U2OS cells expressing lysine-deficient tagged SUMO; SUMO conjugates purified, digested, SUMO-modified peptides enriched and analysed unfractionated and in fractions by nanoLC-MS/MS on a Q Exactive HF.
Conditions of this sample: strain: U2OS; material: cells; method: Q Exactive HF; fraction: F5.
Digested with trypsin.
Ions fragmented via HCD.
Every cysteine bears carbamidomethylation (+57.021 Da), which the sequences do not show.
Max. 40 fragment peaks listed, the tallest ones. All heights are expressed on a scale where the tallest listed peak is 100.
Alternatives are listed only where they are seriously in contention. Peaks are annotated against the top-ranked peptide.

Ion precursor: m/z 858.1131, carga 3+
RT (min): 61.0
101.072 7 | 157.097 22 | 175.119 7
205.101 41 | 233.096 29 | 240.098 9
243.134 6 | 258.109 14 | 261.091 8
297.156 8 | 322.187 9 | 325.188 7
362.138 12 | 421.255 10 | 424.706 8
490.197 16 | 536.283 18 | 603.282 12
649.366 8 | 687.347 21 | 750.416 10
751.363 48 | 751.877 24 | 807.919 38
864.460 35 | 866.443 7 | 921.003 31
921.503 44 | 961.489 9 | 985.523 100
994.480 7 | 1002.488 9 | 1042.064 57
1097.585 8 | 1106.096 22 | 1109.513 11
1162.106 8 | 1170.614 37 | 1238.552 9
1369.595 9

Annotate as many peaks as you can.
y1 +R at 175.119 | y8 at 1002.488 | y11++ +SQR at 687.347 | y13++ +LQ at 807.919 | y14++ +L at 864.460 | y15++ +L at 921.003 | y16++ +E at 985.523 | y17++ +I at 1042.064 | y18++ +Q at 1106.096 | y19++ +E at 1170.614 | b2 +TM at 233.096 | b3 +E at 362.138 | b4 +Q at 490.197 | b5 +I at 603.282 | y18-NH3++ at 1097.585 | y19-NH3++ at 1162.106 | a2 at 205.101 | EQ-H2O internal at 240.098 | IE internal at 243.134 | EQ internal at 258.109 | ME internal at 261.091 | imm Q at 101.072 | y15++ isotope at 921.503

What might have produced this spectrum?
TMEQIELLLQSQRPEVEEMIR
Conf.: secure, 99%

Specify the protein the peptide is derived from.
E3 ubiquitin-protein ligase TRAIP (TRAIP, Q9BWF2), residues 165 to 185.